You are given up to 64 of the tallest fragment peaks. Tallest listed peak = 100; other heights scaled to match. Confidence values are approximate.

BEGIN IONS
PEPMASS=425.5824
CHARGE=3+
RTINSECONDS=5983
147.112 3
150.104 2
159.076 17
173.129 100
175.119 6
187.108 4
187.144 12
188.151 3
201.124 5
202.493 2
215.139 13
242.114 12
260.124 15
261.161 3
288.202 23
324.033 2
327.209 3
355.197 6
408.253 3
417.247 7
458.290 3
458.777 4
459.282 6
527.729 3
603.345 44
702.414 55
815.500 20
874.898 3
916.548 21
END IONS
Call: SISATLVK(+58.01)ELR
Confidence: likely
Annotation:
a2: 173.129
y5: 702.414
y4: 603.345
y2: 288.202
y7: 916.548
y6: 815.500
internal-SA: 159.076
internal-SAT: 260.124
internal-TL: 215.139
internal-TL-CO: 187.144
internal-SAT-H2O: 242.114
y3: 417.247
y1: 175.119
b2: 201.124
y7++: 458.777
y6++: 408.253

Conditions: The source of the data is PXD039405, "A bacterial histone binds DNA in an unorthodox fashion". Recorded for this sample: organism: Bdellovibrio bacteriovorus; material: cells; extract: whole cell extract; method: Q Exactive, HCD, 120 min gradient. The protease here was trypsin. Ions fragmented via HCD.